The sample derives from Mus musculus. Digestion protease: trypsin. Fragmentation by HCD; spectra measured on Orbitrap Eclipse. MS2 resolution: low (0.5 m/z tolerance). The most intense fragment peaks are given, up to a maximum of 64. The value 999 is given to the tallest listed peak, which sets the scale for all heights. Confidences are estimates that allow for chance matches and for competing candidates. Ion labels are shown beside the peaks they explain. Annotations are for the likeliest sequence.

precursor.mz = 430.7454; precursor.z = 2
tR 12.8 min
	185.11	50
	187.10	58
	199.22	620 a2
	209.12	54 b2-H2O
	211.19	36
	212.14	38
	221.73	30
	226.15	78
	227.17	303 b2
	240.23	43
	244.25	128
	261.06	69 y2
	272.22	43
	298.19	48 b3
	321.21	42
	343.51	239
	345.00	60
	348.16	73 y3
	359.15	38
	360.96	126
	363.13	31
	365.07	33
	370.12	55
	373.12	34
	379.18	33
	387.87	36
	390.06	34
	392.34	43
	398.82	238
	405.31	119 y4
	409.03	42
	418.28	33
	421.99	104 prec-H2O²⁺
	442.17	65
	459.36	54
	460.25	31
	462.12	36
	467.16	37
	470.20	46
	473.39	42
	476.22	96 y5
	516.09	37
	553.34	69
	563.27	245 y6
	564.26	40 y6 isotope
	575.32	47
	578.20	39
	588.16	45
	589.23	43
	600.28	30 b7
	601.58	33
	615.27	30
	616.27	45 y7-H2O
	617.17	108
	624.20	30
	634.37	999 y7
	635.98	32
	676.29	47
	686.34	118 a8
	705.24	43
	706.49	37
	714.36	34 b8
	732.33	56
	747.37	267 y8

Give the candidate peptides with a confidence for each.
LLASAGSNK
Confidence: high, 99%

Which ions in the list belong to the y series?
y2, y3, y4, y5, y6, y7 and y8.

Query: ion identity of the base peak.
The ion y7 gives the peak at m/z 634.37; it corresponds to the last 7 residues (ASAGSNK), charge 1+.

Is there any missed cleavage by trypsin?
It has none.

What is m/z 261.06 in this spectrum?
m/z 261.06 is due to y2, that is, the last 2 residues (NK), charge 1+.